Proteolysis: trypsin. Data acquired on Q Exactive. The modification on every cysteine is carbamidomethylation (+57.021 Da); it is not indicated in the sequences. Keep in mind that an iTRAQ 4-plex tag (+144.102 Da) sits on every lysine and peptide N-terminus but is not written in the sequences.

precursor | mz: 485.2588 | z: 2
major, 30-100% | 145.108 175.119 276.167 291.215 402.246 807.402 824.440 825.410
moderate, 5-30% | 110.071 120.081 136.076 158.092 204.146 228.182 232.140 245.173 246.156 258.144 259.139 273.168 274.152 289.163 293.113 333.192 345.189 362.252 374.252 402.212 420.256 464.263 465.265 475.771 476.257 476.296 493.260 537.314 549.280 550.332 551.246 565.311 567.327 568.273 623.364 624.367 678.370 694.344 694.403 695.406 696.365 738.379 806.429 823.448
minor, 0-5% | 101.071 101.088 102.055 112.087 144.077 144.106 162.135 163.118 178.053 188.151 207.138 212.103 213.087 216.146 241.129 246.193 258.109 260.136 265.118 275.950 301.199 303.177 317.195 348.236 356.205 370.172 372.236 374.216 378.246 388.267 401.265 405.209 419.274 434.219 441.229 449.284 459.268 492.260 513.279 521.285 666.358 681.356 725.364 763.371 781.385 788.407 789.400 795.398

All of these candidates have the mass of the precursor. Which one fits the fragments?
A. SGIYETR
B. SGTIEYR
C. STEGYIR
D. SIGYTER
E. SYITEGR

Final answer: A, SGIYETR.

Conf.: very high, 99%
Ions assigned:
102.055  Imm-E
112.087  Imm-R-NH3
136.076  Imm-Y
145.108  whole tag
158.092  y1-NH3
175.119  y1
204.146  a1
232.140  b1
259.139  y2-NH3
276.167  y2
289.163  b2
374.252  a3
402.246  b3
405.209  y3
476.257  p-H2O 2+
537.314  a4
551.246  y4-NH3
565.311  b4
568.273  y4
681.356  y5
738.379  y6
795.398  b6